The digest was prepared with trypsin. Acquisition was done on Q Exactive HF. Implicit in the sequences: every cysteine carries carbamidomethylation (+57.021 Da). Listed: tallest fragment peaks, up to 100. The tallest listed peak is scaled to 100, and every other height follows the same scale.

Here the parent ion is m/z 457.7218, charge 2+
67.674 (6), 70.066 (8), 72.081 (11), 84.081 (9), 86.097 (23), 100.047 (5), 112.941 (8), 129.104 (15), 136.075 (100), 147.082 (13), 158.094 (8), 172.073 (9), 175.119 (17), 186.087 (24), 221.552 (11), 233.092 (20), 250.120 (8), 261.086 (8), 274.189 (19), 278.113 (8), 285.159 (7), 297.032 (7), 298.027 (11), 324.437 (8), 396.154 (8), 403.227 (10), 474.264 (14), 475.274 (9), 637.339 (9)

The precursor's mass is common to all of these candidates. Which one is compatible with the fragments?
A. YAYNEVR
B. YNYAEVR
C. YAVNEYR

Option B, YNYAEVR. How many b and y ions match? 3 for A, 6 for B and 1 for C.

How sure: 0.99
Fragment annotation:
y1	175.119
y2	274.189
y3	403.227
y4	474.264
y5	637.339
b2	278.113
y1-NH3	158.094
b2-NH3	261.086
a2	250.120
V immonium	72.081
Y immonium	136.075